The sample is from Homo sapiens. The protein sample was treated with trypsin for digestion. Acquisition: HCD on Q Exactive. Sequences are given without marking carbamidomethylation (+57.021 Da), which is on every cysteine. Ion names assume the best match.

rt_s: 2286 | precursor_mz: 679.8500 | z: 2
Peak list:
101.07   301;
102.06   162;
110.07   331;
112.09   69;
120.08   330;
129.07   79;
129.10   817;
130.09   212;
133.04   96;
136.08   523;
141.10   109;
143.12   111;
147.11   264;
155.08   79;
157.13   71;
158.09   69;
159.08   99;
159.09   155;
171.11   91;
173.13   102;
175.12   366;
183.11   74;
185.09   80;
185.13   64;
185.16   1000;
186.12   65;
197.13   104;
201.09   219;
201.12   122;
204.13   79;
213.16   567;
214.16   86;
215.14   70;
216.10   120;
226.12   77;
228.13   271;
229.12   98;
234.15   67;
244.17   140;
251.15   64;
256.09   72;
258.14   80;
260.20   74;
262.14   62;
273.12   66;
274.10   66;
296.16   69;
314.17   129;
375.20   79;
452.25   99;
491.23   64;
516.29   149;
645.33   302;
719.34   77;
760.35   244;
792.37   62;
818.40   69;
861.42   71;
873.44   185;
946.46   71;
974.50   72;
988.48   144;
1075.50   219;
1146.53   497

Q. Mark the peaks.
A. 175.12 -> y1 +R; 516.29 -> y5; 645.33 -> y6 +E; 760.35 -> y7 +D; 873.44 -> y8 +L; 988.48 -> y9 +D; 1075.50 -> y10 +S; 1146.53 -> y11 +A; 213.16 -> b2 +LV; 158.09 -> y1-NH3; 185.16 -> a2; 256.09 -> internal ASD-H2O; 258.14 -> internal VAS; 274.10 -> internal ASD; 102.06 -> imm. E; 112.09 -> imm. R-NH3

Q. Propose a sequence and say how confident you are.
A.
#1 LVASDLDEGLNGR (99%)